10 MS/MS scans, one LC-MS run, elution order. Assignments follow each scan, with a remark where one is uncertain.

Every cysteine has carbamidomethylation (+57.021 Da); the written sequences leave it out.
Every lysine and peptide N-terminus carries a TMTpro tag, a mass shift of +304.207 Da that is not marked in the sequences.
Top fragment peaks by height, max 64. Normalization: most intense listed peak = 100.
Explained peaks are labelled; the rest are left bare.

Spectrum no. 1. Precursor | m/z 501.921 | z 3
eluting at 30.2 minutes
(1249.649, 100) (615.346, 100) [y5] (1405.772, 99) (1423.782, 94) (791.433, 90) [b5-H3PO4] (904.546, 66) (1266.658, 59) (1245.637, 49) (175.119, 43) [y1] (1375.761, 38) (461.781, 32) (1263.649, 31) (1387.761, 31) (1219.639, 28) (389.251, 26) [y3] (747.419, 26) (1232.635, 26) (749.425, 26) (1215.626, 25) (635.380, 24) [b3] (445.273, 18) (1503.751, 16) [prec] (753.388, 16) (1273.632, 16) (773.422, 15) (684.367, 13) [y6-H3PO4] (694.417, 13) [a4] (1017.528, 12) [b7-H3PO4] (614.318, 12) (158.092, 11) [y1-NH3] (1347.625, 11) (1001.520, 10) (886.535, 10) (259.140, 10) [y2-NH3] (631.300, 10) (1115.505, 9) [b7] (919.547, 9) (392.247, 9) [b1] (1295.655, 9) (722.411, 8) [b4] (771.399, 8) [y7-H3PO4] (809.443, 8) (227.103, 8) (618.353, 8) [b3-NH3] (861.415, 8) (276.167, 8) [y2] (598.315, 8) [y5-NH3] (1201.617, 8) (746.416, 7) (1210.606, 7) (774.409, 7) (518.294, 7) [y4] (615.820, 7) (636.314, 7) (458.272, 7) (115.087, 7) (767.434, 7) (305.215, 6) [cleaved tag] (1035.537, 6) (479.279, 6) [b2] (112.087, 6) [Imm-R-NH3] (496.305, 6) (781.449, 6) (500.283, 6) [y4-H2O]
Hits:
1. SSRSS[Phospho]PELTR [98%]
Mods: phosphorylation on S5
Theoretical neutral mass: 1502.7415 Da
Intensity explained: 32%
Protein match: Serine/arginine repetitive matrix protein 2 (Srrm2, Q8BTI8)
Location: 1646-1655

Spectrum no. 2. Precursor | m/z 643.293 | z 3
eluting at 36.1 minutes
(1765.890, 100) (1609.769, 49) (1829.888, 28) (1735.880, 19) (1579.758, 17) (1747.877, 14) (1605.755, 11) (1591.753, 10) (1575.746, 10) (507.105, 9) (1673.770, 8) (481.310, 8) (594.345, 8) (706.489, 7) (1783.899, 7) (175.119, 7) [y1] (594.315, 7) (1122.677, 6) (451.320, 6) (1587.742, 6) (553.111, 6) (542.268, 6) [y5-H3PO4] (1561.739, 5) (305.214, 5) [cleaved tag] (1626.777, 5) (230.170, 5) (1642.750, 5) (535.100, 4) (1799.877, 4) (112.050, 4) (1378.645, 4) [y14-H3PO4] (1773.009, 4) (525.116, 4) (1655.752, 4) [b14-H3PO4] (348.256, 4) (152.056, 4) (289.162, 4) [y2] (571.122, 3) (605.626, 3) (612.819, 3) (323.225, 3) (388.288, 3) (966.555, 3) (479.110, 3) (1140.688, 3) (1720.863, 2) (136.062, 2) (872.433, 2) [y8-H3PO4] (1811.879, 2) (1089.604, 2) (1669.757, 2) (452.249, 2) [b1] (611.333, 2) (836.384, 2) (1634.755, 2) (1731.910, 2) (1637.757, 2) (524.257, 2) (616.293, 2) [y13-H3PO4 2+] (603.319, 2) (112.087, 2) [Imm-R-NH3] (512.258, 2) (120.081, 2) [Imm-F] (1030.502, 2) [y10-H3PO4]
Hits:
1. M[Oxidation]FGGSGTSSRPS[Phospho]SNR [35%]
2. M[Oxidation]FGGSGTSSRPSS[Phospho]NR [35%]
3. M[Oxidation]FGGSGTSS[Phospho]RPSSNR [5%]
4. something unlisted [25%]
The doubt is over which residue is modified.

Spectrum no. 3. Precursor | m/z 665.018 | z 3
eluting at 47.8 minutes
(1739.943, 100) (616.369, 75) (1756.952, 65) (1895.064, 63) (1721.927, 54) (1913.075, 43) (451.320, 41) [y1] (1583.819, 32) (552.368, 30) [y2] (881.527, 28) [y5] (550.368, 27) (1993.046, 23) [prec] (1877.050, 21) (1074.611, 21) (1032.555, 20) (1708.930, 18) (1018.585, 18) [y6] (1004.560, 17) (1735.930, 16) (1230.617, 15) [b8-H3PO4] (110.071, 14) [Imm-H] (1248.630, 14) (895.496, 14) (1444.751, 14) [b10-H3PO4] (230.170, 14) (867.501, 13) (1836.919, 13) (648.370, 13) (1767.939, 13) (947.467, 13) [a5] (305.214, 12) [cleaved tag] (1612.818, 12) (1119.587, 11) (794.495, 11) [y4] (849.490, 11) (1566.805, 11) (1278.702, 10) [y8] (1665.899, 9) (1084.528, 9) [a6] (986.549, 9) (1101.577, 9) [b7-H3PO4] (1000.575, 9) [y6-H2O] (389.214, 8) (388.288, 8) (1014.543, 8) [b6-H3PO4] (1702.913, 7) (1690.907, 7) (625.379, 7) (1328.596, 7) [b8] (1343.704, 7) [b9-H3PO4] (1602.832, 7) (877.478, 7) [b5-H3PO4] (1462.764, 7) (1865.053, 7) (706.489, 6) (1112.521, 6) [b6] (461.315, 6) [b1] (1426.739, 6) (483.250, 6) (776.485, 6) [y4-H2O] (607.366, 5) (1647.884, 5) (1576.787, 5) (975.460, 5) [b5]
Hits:
1. RSS[Phospho]PYHSELTK [60%]
2. RS[Phospho]SPYHSELTK [35%]
The doubt is over which residue is modified.
Protein match: Protein SREK1IP1 (Srek1ip1, Q4V9W2)
Location: 142-152

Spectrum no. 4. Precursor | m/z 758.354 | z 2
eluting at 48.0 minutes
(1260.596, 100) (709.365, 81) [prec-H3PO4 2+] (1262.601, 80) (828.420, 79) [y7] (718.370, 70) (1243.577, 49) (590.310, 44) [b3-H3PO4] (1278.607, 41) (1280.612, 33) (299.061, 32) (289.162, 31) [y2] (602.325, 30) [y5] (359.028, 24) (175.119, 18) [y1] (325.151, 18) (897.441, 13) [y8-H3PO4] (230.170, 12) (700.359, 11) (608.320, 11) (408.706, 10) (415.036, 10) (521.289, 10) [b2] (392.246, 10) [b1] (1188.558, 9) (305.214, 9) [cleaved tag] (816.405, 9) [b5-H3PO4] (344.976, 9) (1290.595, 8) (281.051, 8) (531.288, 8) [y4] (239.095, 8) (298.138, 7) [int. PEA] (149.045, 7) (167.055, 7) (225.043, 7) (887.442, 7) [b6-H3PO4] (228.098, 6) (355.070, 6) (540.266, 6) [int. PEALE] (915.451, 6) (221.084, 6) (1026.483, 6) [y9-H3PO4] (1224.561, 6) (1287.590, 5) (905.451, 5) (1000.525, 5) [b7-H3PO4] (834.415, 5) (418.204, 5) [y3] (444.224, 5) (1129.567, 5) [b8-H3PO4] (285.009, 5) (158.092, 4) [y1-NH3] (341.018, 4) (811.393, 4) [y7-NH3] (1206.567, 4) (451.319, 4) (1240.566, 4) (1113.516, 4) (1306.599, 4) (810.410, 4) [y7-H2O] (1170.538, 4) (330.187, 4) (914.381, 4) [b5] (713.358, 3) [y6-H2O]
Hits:
1. SES[Phospho]PEALENR [99%]
Mods: phosphorylation on S3
Theoretical neutral mass: 1514.6939 Da
Intensity explained: 38%
Protein match: Arf-GAP with SH3 domain, ANK repeat and PH domain-containing protein 3 (Asap3, Q5U464)
Location: 784-793

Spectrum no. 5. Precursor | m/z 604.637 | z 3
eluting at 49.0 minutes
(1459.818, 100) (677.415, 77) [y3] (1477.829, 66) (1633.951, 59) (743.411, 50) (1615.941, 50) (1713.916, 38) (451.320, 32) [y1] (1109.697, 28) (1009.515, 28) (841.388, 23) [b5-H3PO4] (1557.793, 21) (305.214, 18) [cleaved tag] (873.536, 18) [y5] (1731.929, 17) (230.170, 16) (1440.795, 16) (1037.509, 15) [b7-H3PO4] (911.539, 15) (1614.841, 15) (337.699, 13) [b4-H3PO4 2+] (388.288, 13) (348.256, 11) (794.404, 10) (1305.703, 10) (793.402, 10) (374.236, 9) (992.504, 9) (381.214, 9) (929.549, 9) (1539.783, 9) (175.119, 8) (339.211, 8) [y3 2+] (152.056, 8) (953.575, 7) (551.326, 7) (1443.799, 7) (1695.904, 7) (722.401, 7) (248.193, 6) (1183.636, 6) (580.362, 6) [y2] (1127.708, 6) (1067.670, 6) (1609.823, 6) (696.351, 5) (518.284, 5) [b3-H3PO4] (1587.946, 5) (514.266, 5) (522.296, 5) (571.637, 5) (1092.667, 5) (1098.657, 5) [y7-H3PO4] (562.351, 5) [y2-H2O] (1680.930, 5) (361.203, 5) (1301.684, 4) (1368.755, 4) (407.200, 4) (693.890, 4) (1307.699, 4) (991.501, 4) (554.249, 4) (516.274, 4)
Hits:
1. S[Phospho]GSRS[Phospho]PVPEK [60%]
2. SGS[Phospho]RS[Phospho]PVPEK [35%]
The doubt is over which residue is modified.
Protein match: Serine/arginine-rich splicing factor 5 (Srsf5, O35326)
Location: 226-235

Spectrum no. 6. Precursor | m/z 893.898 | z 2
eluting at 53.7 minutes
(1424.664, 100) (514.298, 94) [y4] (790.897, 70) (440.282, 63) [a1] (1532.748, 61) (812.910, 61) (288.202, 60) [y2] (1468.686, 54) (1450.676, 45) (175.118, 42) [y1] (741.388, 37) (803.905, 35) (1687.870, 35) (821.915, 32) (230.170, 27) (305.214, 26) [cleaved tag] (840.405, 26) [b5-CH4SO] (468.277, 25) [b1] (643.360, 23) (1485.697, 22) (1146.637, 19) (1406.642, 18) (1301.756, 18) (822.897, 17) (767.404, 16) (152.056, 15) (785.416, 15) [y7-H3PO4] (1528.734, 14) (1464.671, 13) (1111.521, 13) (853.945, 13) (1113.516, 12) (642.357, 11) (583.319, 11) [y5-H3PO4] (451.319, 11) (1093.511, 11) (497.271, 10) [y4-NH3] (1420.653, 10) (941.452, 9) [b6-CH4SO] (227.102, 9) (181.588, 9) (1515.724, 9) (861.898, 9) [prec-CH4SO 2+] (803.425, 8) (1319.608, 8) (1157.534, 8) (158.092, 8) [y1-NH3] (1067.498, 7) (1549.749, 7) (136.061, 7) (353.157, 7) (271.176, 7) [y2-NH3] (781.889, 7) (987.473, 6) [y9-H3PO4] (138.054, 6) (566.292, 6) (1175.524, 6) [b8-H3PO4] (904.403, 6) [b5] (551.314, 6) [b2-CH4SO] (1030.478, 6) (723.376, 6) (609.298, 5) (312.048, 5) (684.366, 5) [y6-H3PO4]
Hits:
1. YM[Oxidation]SSDTTS[Phospho]PELR [95%]
Mods: oxidation on M2 and phosphorylation on S8
Theoretical neutral mass: 1785.7817 Da
Intensity explained: 32%
Protein match: Paired amphipathic helix protein Sin3a (Sin3a, Q60520)
Location: 1106-1117

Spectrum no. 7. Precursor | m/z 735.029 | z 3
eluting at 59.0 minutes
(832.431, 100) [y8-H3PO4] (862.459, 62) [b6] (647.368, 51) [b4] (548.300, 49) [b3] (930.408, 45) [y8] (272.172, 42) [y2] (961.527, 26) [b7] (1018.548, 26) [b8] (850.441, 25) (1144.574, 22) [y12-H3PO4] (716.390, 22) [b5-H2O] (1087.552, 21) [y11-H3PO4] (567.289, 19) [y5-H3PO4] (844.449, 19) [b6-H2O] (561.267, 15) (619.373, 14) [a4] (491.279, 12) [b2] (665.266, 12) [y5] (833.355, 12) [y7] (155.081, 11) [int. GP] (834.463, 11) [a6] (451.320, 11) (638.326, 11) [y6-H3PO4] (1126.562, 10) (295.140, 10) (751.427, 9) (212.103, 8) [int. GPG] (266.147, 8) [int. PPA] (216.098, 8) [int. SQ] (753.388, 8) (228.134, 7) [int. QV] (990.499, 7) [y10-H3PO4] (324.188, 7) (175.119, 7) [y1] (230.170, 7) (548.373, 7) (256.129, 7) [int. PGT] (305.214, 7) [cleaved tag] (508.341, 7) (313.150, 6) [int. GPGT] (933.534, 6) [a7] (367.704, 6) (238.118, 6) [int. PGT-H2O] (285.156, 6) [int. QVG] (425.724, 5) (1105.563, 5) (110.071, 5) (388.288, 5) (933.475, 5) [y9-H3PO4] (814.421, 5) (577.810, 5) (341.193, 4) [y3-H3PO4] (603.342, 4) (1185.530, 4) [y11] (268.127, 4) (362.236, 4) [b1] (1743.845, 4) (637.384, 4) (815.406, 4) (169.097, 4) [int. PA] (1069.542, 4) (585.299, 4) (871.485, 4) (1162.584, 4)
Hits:
1. GEGVSQVGPGTPPAPES[Phospho]PR [99%]
Mods: phosphorylation on S17
Theoretical neutral mass: 2202.0643 Da
Intensity explained: 79%
Protein match: 182 kDa tankyrase-1-binding protein (Tnks1bp1, P58871)
Location: 523-541

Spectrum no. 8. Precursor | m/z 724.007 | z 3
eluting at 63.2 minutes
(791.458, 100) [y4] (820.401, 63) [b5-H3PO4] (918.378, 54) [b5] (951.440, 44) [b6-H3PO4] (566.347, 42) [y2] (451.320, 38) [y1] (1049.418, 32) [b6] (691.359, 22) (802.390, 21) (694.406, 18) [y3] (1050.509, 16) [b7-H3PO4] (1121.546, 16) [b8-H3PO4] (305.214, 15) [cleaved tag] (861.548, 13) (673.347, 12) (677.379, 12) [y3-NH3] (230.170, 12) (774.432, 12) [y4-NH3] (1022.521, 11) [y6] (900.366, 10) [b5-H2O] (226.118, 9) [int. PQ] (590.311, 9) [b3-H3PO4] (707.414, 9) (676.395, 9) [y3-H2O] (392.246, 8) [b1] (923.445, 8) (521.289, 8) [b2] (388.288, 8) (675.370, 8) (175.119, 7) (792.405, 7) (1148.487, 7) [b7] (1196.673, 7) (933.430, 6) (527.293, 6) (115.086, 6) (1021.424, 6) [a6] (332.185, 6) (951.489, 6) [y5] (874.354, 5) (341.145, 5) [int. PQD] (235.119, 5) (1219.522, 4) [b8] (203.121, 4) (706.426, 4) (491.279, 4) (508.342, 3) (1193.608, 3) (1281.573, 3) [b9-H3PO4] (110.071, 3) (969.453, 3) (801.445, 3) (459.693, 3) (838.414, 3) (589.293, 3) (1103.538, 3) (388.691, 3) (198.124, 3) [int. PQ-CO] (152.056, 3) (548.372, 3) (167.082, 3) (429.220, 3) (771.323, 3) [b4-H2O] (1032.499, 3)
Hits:
1. SES[Phospho]TEMVACPQDK [95%]
Mods: phosphorylation on S3
Theoretical neutral mass: 2168.9980 Da
Intensity explained: 71%
Protein match: Transcription factor HIVEP2 (Hivep2, Q3UHF7)
Location: 809-821

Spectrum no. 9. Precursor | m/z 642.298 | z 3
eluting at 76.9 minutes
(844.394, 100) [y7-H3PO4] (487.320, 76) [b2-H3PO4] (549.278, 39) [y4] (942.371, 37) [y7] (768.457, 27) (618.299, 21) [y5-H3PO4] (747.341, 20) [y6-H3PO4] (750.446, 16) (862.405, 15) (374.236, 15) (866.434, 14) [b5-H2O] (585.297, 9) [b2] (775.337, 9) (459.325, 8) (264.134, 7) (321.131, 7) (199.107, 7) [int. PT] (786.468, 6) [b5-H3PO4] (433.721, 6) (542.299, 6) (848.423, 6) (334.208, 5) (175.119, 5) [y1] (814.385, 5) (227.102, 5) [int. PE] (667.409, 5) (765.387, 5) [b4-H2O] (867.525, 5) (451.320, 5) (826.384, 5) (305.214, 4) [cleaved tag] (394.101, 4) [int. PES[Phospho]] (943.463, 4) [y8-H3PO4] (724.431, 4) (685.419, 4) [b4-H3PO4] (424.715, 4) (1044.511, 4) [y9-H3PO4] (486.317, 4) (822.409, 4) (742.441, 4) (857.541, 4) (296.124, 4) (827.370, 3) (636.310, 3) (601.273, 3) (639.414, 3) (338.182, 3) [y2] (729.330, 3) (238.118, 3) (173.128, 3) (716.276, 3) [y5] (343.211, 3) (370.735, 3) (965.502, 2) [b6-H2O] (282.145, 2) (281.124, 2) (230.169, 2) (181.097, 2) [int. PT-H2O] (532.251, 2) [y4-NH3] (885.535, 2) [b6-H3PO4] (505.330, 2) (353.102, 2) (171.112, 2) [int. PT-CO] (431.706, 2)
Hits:
1. S[Phospho]LPTTVPES[Phospho]PNYR [99%]
Mods: phosphorylation on S1 and phosphorylation on S9
Theoretical neutral mass: 1923.8705 Da
Intensity explained: 64%
Protein match: La-related protein 1 (Larp1, Q6ZQ58)
Location: 743-755

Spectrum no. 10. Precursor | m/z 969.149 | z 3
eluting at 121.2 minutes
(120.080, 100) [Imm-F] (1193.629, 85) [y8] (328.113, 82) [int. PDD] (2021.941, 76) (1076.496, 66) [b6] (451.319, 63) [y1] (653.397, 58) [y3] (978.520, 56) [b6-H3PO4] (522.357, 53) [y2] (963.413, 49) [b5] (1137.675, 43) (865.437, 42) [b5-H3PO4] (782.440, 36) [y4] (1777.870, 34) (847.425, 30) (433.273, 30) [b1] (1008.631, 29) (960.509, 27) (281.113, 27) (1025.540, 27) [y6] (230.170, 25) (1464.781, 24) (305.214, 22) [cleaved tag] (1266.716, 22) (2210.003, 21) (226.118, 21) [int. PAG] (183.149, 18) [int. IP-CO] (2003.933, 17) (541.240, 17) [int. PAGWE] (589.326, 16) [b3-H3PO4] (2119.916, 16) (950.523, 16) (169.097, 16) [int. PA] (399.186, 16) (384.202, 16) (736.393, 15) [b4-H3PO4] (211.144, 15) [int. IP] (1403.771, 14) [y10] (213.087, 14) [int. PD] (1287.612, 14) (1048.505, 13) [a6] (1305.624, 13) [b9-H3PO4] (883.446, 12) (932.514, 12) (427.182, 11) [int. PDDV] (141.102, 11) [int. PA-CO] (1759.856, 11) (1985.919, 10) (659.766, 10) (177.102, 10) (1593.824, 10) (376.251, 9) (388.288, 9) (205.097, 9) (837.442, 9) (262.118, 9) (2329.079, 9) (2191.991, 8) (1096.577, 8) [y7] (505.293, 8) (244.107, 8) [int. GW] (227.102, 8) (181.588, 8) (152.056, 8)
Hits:
1. QSS[Phospho]FEIPDDVPLPAGWEMAK [50%]
2. QS[Phospho]SFEIPDDVPLPAGWEMAK [50%]
The doubt is over which residue is modified.
Protein match: Transcriptional coactivator YAP1 (Yap1, P46938)
Location: 147-166

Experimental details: Organism(s): Mus musculus. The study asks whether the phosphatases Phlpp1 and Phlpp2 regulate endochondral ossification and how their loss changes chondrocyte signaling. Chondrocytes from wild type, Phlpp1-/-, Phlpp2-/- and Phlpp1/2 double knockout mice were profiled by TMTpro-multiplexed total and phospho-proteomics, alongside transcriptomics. Sample conditions: material: chondrocytes; extract: phosphopeptide enriched (Fe-NTA); fraction: 10. Proteins were cut into peptides with trypsin. Spectra were acquired on Orbitrap Fusion Lumos.